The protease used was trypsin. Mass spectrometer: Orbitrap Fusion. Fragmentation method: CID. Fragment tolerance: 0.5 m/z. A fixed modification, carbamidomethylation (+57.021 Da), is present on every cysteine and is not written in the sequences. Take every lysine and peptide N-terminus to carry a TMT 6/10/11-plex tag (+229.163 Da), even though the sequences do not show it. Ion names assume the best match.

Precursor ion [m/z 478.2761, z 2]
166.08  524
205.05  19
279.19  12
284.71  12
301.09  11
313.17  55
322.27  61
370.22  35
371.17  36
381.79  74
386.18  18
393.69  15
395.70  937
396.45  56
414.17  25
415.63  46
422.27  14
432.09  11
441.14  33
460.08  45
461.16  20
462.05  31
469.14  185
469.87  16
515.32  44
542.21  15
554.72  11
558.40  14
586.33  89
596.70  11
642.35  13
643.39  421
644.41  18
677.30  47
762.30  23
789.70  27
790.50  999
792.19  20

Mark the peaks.
166.08	y(1) +F
313.17	y(2) +F
370.22	y(3) +G
441.14	y(4) +A
414.17	b(2) +AL
515.32	b(3) +T
586.33	b(4) +A
643.39	b(5) +G
790.50	b(6) +F
469.14	prec-H2O^2+
644.41	b(5) isotope

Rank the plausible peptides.
ALTAGFF, probability 99%